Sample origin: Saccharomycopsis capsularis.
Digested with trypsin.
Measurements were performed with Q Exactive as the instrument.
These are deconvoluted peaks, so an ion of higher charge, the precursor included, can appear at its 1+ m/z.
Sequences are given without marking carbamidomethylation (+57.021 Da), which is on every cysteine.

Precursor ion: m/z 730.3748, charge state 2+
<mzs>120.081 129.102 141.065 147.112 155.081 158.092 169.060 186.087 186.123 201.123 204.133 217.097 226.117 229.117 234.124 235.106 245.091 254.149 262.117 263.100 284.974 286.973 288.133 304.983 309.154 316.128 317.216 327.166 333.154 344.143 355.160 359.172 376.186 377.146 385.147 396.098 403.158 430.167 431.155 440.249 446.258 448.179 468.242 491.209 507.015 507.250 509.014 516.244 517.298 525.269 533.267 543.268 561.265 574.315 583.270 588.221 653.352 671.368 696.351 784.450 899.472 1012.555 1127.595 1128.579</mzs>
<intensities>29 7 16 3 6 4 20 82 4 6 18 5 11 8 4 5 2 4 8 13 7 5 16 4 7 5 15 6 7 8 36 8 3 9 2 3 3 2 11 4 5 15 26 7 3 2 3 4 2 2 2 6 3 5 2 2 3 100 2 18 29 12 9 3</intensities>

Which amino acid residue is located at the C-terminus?
K (lysine).

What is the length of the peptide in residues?
Residues: 14.

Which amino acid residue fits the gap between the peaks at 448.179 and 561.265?
The interval measures 113.086 and matches leucine or isoleucine (L/I), residue mass 113.084.

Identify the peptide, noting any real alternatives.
{"ANFDIDLPGAEIGK": 0.99}

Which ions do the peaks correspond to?
y1 +K at 147.112, y2 +G at 204.133, y3 +I at 317.216, y4 +E at 446.258, y5 +A at 517.298, y6 +G at 574.315, y7 +P at 671.368, y8 +L at 784.450, y9 +D at 899.472, y10 +I at 1012.555, y11 +D at 1127.595, b2 +AN at 186.087, b3 +F at 333.154, b4 +D at 448.179, b5 +I at 561.265, y1-H2O at 129.102, y2-H2O at 186.123, y7-H2O at 653.352, b2-NH3 at 169.060, b3-NH3 at 316.128, b4-H2O at 430.167, b4-NH3 at 431.155, a2 at 158.092, a5 at 533.267, PG internal at 155.081, DI-CO internal at 201.123, PGA internal at 226.117, DI internal at 229.117, NF-CO internal at 234.124, FD-CO internal at 235.106, NF internal at 262.117, FD internal at 263.100, DID internal at 344.143, PGAE internal at 355.160, FDI internal at 376.186, NFD internal at 377.146, PGAEI internal at 468.242, FDID internal at 491.209, immonium F at 120.081

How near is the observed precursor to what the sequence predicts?
The deviation from the calculated m/z of 730.3750 is -0.3 ppm.

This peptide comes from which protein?
glutamate--tRNA ligase (DASC09_063410, A0AAV5QWR7, Saccharomycopsis crataegensis), residues 192 to 205.

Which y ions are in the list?
y1, y2, y3, y4, y5, y6, y7, y8, y9, y10 and y11.